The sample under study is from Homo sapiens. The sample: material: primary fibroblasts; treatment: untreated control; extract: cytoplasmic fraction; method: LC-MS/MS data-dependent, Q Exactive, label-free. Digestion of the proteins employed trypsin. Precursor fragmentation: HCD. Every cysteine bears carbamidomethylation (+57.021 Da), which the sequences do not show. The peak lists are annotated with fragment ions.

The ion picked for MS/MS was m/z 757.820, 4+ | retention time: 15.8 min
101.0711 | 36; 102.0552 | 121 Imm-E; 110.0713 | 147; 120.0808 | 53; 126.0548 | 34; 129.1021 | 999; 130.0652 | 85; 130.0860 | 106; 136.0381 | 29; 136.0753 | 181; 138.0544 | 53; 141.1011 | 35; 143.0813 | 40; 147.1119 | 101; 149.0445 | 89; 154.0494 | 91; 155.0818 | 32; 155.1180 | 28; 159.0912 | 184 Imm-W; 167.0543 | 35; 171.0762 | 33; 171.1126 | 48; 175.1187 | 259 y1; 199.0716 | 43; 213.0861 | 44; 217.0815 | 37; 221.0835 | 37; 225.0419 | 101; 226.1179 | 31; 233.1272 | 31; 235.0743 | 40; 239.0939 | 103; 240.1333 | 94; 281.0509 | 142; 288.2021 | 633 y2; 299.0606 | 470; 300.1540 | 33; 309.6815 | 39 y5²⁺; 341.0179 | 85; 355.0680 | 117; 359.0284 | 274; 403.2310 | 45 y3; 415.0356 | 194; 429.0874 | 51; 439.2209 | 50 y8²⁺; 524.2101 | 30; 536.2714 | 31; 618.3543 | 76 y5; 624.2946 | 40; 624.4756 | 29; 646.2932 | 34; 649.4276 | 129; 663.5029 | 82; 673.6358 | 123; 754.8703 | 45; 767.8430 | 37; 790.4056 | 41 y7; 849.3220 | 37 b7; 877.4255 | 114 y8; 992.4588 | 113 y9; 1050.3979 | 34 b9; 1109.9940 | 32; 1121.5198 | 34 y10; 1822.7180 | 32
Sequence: KMESEEDSNWEKSPDN[Deamidated]EDSGDSKDIR (0.60); else KMESEEDSN[Deamidated]WEKSPDNEDSGDSKDIR (0.20); else KMESEEDSNWEKSPDNEDSGDSKDIR picked at isotope +1 (0.10)
Source protein: Golgi phosphoprotein 3-like (GOLPH3L, Q9H4A5); Location: 20-45